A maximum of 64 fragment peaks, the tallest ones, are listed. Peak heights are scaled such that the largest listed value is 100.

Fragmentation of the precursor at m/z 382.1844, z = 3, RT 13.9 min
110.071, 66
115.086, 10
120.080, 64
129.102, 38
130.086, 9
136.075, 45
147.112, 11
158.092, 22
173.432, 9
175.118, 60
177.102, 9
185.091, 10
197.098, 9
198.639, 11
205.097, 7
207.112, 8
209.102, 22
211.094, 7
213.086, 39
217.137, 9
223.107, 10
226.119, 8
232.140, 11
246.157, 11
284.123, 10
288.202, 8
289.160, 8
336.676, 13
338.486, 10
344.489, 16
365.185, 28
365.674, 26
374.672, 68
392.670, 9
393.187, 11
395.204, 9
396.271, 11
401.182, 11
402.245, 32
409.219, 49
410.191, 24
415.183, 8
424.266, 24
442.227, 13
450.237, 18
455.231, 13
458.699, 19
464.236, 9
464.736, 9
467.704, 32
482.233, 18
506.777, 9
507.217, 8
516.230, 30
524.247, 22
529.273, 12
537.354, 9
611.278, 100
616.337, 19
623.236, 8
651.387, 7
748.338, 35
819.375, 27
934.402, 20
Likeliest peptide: LPDAHSDYAR [0.99]
Modifications: none | Formula: C49H73N15O17 | Matched intensity: 57% | Backbone bonds with an ion: 9 of 9 | Observed mass: 1143.531 Da | Order not shown by the fragments: none
Ion assignments:
110.071, 66 = H immonium
115.086, 10 = unknown
120.080, 64 = unknown
129.102, 38 = unknown
130.086, 9 = unknown
136.075, 45 = Y immonium
147.112, 11 = unknown
158.092, 22 = y1-NH3
173.432, 9 = unknown
175.118, 60 = y1
177.102, 9 = unknown
185.091, 10 = internal PD-CO
197.098, 9 = unknown
198.639, 11 = unknown
205.097, 7 = unknown
207.112, 8 = unknown
209.102, 22 = internal AH
211.094, 7 = unknown
213.086, 39 = internal PD
217.137, 9 = unknown
223.107, 10 = unknown
226.119, 8 = unknown
232.140, 11 = unknown
246.157, 11 = y2
284.123, 10 = internal PDA
288.202, 8 = unknown
289.160, 8 = unknown
336.676, 13 = unknown
338.486, 10 = unknown
344.489, 16 = y9(3+)
365.185, 28 = unknown
365.674, 26 = unknown
374.672, 68 = y6(2+)
392.670, 9 = unknown
393.187, 11 = unknown
395.204, 9 = unknown
396.271, 11 = unknown
401.182, 11 = y7-H2O(2+)
402.245, 32 = unknown
409.219, 49 = y3
410.191, 24 = y7(2+)
415.183, 8 = unknown
424.266, 24 = unknown
442.227, 13 = unknown
450.237, 18 = unknown
455.231, 13 = unknown
458.699, 19 = y8-H2O(2+)
464.236, 9 = unknown
464.736, 9 = unknown
467.704, 32 = y8(2+)
482.233, 18 = unknown
506.777, 9 = unknown
507.217, 8 = y4-NH3
516.230, 30 = y9(2+)
524.247, 22 = y4
529.273, 12 = unknown
537.354, 9 = unknown
611.278, 100 = y5
616.337, 19 = unknown
623.236, 8 = unknown
651.387, 7 = unknown
748.338, 35 = y6
819.375, 27 = y7
934.402, 20 = y8

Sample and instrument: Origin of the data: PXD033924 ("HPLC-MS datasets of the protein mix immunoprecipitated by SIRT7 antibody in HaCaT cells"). Sample origin: Homo sapiens. The study asks which proteins interact with the deacetylase SIRT7 in human keratinocytes, as part of work on how resveratrol protects skin from radiation injury. SIRT7 was immunoprecipitated from HaCaT cells without irradiation or after 8 Gy X-ray irradiation, and the co-precipitated proteins were identified by LC-MS/MS. Protease used: trypsin. The instrument was Orbitrap Fusion, and the fragmentation method was HCD.